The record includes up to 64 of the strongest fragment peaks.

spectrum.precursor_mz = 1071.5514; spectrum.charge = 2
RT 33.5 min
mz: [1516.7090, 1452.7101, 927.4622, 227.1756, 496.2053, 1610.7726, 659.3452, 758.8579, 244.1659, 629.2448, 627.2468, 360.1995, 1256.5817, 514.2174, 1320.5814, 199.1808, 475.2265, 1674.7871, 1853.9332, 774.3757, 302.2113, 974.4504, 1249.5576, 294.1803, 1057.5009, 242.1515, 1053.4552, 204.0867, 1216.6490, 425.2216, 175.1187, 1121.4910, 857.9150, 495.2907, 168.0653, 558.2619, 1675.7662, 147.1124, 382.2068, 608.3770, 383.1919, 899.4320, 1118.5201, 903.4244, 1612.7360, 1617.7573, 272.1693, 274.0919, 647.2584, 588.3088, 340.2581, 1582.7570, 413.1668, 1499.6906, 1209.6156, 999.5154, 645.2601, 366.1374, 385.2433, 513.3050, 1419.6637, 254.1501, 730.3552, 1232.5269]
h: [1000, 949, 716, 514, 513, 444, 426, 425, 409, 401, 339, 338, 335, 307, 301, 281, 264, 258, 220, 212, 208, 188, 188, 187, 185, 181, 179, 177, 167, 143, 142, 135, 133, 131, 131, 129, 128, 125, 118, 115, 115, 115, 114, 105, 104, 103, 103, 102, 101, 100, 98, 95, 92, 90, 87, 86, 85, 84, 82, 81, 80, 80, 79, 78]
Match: ILLQGTPVAQM(+15.99)AEDAIDANR
Match confidence: firm
Chemical formula: C90H152N26O32S
Calculated monoisotopic mass: 2141.0787 Da
Error: +4.5 ppm
Matched intensity: 54%
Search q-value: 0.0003
Precursor neutral mass: 2141.088 Da
Order not fixed by the main ion series: none
Fragment assignments: 175.12 is y1 | 360.20 is y3 | 475.23 is y4 | 588.31 is y5 | 659.35 is y6 | 774.38 is y7 | 903.42 is y8 | 974.45 is y9 | 1121.49 is y10 | 1249.56 is y11 | 1320.58 is y12 | 1419.66 is y13 | 1516.71 is y14 | 758.86 is y14²⁺ | 1617.76 is y15 | 1674.79 is y16 | 227.18 is b2 | 340.26 is b3 | 1853.93 is b18 | 1232.53 is y11-NH3 | 1256.58 is y12-CH4SO | 1452.71 is y14-CH4SO | 1499.69 is y14-NH3 | 1610.77 is y16-CH4SO | 608.38 is b6-H2O | 199.18 is a2 | 242.15 is internal LQ

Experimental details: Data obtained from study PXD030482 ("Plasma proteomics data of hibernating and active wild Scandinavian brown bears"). Material from Ursus arctos arctos was analysed. Sample conditions: material: blood plasma (EDTA); extract: 50K MWCO filter permeate. Protein cleavage by trypsin. Acquisition details: instrument Q Exactive HF, fragmentation HCD.